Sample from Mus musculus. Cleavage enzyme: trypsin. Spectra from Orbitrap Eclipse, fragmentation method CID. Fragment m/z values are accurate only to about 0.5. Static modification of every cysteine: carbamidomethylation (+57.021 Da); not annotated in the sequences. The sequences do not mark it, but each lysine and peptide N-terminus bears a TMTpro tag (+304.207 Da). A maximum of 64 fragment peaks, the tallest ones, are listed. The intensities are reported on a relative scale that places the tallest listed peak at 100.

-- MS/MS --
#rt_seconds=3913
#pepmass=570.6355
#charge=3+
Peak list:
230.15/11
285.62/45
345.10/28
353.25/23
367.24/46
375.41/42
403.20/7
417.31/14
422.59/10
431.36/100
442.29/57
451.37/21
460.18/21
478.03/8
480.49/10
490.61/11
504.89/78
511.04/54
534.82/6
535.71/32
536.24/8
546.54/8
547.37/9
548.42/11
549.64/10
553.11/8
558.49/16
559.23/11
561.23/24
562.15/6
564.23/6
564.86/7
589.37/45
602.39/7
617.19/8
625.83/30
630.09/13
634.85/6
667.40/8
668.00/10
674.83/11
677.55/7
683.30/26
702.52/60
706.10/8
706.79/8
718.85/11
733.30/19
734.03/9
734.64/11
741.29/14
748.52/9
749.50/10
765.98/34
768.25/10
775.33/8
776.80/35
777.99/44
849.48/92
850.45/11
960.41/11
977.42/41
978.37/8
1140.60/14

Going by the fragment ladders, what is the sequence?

The precursor at m/z 570.6355, charge 3+, has a neutral mass of 1708.885 Da.

Starting from water plus a proton (19.018), the y series reads from the C-terminus:
y(n) 345.10: +326.08 = a mass that would fit Y + Y
y(n) 460.18: +115.08 = D
y(n) 589.37: +129.19 = E
y(n) 702.52: +113.15 = L/I
y(n) 849.48: +146.96 = F
y(n) 977.42: +127.94 = Q
y(n) 1140.60: +163.18 = Y
From the last y ion to the intact peptide (MH+): 569.29 = perhaps H + Q, after taking off the terminal +304.21 (order unknown)

b-ion ladder, read starting at the N-terminus, from a single proton (1.007):
b1 442.29: +441.28 = H with the terminal +304.21
b3 733.30: +291.01 = perhaps C(+57.02) + M, or Q + Y (order unknown)

Given the precursor mass, the b ion at 442.29 and the y ion at 1140.60 break bonds that are 128.01 apart: Q

What the steps support is HQYQFLED[326.08]; they leave the rest open. Each L may be isoleucine.

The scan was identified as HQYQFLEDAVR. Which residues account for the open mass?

- AVR: calculated 326.207, observed 326.08
Calculated mass 1708.886 Da; observed 1708.885 Da.

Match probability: 99%
Annotation: 345.10 = y3; 460.18 = y4; 589.37 = y5; 702.52 = y6; 849.48 = y7; 977.42 = y8; 1140.60 = y9; 634.85 = y10 2+; 442.29 = b1; 285.62 = b2 2+; 733.30 = b3; 367.24 = b3 2+; 431.36 = b4 2+; 504.89 = b5 2+; 561.23 = b6 2+; 683.30 = b8 2+; 718.85 = b9 2+; 768.25 = b10 2+; 625.83 = b7 2+ or y10-H2O 2+; 564.86 = precursor-H2O 3+; 850.45 = y7 13C; 978.37 = y8 13C